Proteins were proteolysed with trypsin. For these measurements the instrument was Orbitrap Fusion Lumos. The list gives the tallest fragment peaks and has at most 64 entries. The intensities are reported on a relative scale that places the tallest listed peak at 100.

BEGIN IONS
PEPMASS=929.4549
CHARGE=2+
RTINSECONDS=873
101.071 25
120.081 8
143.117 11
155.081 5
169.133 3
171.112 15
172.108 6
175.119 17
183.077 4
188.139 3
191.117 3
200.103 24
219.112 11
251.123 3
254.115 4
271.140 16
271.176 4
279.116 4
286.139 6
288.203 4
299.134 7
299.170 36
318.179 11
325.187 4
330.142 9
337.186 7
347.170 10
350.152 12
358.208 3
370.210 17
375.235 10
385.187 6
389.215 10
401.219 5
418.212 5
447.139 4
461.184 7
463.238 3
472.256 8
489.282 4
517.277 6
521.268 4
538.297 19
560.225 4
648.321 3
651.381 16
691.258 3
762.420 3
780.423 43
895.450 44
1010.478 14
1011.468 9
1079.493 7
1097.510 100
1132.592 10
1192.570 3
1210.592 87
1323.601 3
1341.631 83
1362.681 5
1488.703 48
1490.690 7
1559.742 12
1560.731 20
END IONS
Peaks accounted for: 175.119 y1 +R, 288.203 y2 +L, 375.235 y3 +S, 538.297 y4 +Y, 651.381 y5 +I, 780.423 y6 +E, 895.450 y7 +D, 1010.478 y8 +D, 1097.510 y9 +S, 1210.592 y10 +L, 1341.631 y11 +M, 1488.703 y12 +F, 1559.742 y13 +A, 171.112 b2 +VA, 299.170 b3 +Q, 370.210 b4 +A, 517.277 b5 +F, 648.321 b6 +M, 358.208 y3-NH3, 521.268 y4-NH3, 762.420 y6-H2O, 1079.493 y9-H2O, 143.117 a2, 271.176 a3, 489.282 a5, 172.108 AQ-CO internal, 191.117 AF-CO internal, 200.103 AQ internal, 219.112 AF internal, 251.123 FM-CO internal, 271.140 AQA internal, 279.116 FM internal, 347.170 QAF internal, 350.152 AFM internal, 447.139 SDDE internal, 463.238 AFML internal, 101.071 immonium Q, 120.081 immonium F
Potential peptides:
1. VAQAFMLSDDEIYSLR, probability 99%
Mass error: -1.4 ppm
Share of listed intensity explained: 82%
Backbone bonds with an ion: 14 of 15
Neutral mass: 1856.895 Da
Stretches of unproven order: V1-A2